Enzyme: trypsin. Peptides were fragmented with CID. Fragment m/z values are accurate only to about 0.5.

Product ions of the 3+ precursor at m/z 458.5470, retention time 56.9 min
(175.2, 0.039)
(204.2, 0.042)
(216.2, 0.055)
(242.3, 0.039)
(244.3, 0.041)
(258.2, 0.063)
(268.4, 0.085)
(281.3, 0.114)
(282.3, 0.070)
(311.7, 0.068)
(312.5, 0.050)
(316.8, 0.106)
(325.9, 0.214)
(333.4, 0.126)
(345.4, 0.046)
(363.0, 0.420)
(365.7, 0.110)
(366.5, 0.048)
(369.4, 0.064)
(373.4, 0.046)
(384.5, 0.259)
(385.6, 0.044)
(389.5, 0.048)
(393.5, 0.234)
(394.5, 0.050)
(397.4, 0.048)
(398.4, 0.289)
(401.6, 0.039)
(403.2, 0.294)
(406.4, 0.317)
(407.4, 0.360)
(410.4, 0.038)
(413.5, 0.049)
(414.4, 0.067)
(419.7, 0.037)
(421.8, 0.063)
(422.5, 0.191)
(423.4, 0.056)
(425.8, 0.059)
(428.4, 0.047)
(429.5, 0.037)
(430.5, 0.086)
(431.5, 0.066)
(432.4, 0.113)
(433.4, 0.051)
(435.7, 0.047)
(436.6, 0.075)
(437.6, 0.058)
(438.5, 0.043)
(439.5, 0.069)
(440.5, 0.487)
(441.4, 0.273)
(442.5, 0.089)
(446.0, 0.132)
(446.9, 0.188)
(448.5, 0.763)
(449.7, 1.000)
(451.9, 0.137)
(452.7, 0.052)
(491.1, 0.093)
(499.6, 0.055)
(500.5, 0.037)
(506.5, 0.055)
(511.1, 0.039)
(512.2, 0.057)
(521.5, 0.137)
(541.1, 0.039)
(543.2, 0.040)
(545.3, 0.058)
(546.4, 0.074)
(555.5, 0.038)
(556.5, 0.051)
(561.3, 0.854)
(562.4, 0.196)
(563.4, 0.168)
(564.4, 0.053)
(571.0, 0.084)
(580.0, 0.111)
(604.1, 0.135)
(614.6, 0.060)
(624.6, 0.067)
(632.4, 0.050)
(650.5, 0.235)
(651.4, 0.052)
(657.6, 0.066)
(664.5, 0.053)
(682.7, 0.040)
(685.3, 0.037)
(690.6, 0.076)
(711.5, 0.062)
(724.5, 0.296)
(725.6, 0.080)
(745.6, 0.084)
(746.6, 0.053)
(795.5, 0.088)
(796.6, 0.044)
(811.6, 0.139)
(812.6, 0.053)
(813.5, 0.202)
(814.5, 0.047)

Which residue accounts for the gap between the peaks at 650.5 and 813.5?
The match is tyrosine (Y): gap 163.0, residue mass 163.1.

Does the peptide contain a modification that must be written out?
Modifications to report: none.

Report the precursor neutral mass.
Result 1372.619 Da; calc: (m/z − 1.00728) × 3.

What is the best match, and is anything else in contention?
SKSEMSYIDGEK [confident, 99%]

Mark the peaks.
216.2 b2, 281.3 y5^2, 316.8 b6-H2O^2, 325.9 b6^2, 333.4 y3, 363.0 y6^2, 406.4 y7^2, 407.4 b7^2, 432.4 b4, 448.5 y4, 521.5 b9^2, 561.3 y5, 562.4 y5 iso1, 580.0 y10^2, 650.5 b6, 651.4 b6 iso1, 724.5 y6, 725.6 y6 iso1, 795.5 b7-H2O, 796.6 b7-H2O iso1, 811.6 y7, 812.6 y7 iso1, 813.5 b7, 814.5 b7 iso1